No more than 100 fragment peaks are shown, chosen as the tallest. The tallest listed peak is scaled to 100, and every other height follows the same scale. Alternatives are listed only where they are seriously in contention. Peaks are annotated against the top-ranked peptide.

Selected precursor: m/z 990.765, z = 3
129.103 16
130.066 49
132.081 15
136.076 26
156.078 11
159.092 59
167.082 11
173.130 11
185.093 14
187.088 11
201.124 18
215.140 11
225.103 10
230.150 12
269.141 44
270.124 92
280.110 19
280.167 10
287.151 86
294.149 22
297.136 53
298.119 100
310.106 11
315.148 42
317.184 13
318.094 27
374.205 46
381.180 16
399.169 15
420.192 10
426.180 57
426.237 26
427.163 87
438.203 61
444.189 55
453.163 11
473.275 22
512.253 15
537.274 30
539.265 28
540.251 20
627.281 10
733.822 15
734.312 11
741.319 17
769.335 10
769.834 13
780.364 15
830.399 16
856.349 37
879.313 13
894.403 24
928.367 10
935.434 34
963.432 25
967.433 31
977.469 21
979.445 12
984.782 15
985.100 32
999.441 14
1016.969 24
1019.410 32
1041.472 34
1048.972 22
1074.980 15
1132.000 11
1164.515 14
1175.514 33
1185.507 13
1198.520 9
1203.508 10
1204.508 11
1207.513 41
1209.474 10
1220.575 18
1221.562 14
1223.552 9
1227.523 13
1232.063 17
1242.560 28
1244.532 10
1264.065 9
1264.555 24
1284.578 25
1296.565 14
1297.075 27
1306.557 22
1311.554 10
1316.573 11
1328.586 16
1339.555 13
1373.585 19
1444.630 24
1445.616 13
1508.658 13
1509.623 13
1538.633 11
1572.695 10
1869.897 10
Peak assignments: no assignments
Call: none found

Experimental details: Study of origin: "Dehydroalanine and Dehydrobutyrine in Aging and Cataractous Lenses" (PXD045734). Derived from Homo sapiens. Recorded for this sample: material: lens fiber cells; extract: urea-insoluble fraction. The digesting enzyme was trypsin. Spectra were recorded on Q Exactive using HCD fragmentation.